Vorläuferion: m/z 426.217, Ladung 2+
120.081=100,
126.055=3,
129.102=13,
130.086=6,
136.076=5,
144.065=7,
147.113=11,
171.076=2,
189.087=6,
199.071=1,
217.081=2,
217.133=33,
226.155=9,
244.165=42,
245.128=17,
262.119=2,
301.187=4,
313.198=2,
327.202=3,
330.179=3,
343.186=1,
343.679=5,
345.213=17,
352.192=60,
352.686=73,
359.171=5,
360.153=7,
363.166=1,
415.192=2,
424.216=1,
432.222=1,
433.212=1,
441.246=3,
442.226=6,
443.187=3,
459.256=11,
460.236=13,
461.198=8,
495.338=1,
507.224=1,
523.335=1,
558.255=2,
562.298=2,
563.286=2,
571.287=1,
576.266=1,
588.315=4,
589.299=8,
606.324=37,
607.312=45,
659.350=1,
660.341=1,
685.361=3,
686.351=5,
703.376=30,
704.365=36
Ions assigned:
y(1): 147.113
y(2): 244.165
y(3): 345.213
y(4): 460.236
y(5): 607.312
y(6): 704.365
y(6)++: 352.686
b(2): 245.128
b(4): 507.224
y(1)-H2O: 129.102
y(1)-NH3: 130.086
y(2)-H2O: 226.155
y(3)-H2O: 327.202
y(4)-H2O: 442.226
y(5)-H2O: 589.299
y(6)-H2O: 686.351
y(6)-H2O++: 343.679
a(2): 217.133
internal N[Deamidated]T-CO: 189.087
internal N[Deamidated]T-H2O: 199.071
internal N[Deamidated]T: 217.081
internal PFN[Deamidated]: 360.153
internal PFN[Deamidated]TP: 558.255
F immonium: 120.081
Best hit: FPFN[Deamidated]TPK
Confidence in the match: 85%
Next best: FPFNTPK with an M+1 precursor (10%)
Either deamidation, or the instrument picked a heavier isotope.
Modified residues: deamidation on N4
Bond coverage: 6 of 6
Protein match: Asparagine synthetase [glutamine-hydrolyzing] (ASNS, P08243)
Protein positions: 505-511
Protein's organism: Homo sapiens
Neutral mass: 850.419 Da

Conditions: Species: Homo sapiens. Proteolysis: trypsin. Which fragmentation method? HCD.